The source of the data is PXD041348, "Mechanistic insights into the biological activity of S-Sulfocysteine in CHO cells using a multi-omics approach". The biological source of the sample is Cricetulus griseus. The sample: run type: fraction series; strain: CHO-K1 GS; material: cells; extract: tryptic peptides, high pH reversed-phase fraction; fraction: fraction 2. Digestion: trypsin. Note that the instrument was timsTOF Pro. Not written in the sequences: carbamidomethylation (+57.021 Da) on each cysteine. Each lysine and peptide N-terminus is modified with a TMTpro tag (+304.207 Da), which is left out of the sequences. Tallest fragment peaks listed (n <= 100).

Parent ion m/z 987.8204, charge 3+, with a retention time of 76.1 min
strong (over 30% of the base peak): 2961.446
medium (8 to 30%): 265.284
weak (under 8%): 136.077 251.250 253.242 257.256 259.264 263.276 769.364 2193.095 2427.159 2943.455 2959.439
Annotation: 2193.095 [y17], 769.364 [b4], 2961.446 [precursor], 136.077 [immonium Y]
Possible peptides: {"SDFDPGQDTYQQPPKDSSGQR": 0.60}
Measured neutral mass: 2960.439 Da